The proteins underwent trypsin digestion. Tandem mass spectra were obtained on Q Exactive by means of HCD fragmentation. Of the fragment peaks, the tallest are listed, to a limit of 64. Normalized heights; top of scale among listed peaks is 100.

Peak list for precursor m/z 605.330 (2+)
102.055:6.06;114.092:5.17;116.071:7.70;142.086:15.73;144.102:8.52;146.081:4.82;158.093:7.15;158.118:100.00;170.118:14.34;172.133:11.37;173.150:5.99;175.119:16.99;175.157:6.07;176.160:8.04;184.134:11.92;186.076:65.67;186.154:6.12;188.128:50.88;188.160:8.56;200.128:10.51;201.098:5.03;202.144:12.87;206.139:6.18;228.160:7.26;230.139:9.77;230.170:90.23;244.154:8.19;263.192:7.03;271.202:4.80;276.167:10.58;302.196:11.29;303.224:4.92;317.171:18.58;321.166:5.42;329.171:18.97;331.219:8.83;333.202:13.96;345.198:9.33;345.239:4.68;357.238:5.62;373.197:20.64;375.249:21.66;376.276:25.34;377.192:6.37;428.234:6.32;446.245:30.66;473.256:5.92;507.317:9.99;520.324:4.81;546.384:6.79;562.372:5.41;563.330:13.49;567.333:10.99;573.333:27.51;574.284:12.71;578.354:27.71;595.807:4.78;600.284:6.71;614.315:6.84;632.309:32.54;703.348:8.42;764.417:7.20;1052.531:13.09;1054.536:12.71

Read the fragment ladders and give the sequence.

The precursor appears at m/z 605.330 with charge 2+; its neutral mass is 1208.645 Da.

y ladder, starting at 19.018 for water plus a proton, read from the C-terminus:
y1 376.276: +357.258 = K(+229.16)
y2 507.317: +131.041 = M
y3 578.354: +71.037 = A
y 764.417: +186.063 = a gap (could be W, or A + D, or E + G, in either order)
MH+ minus the last y ion: 445.24 = a gap (could be D + T, or E + S, after taking off the terminal +229.16, in either order)

Starting from a proton (1.007), the b series reads from the N-terminus:
b1 331.219: +330.212 = T with the terminal +229.16
b2 446.245: +115.026 = D
b 632.309: +186.064 = a gap (could be W, or A + D, or E + G, in either order)
b 703.348: +71.039 = A
From the end of the b ladder to the whole peptide (MH+, less water): 488.29 = a gap (could be K(+229.16) + M, in either order)

The steps fix (+229.16)-TD[186.064 Da]AMK(+229.16), where a mass stands for residues that they leave open.

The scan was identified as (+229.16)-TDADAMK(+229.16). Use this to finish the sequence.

Gap 186.064 -> AD (186.064)
The peptide's calculated mass is 1208.648 Da.

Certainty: confident
Assigned peaks: 230.170 -> cleaved tag, 632.309 -> b4, 446.245 -> b2, 578.354 -> y3, 376.276 -> y1, 507.317 -> y2, 331.219 -> b1, 703.348 -> b5, 764.417 -> y5, 428.234 -> b2-H2O, 303.224 -> a1